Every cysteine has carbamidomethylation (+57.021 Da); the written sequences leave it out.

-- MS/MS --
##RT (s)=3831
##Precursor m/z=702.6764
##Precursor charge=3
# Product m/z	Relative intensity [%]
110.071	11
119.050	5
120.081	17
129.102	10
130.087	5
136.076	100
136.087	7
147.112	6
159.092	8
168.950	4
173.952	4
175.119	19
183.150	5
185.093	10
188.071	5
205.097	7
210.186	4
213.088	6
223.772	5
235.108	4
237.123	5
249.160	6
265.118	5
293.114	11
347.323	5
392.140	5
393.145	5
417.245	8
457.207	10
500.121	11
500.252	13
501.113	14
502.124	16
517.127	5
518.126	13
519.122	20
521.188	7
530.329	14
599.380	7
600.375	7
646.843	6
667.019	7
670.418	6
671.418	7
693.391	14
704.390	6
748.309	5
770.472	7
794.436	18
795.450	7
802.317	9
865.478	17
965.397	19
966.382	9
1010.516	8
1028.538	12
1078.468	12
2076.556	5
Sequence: DPPFDTEYIYATYILER
Est. probability: 99%
Mods: none | Elemental formula: C99H140N20O31 | Calculated monoisotopic mass: 2104.9993 Da | Explained intensity: 53% | Cleavages seen: 11 of 16 | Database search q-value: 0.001 | Measured neutral mass: 2105.007 Da
Annotated peaks:
F immonium 120.081
Y immonium 136.076
y1 175.119
a2 185.093
b2 213.088
int(YA) 235.108
int(TY-CO) 237.123
int(TY) 265.118
int(EY) 293.114
y3 417.245
b4 457.207
y4 530.329
y5 693.391
y6 794.436
b7 802.317
y7 865.478
b8 965.397
y8-H2O 1010.516
y8 1028.538
b9 1078.468

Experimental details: Proteolytic enzyme: trypsin. Acquired on Q Exactive with HCD.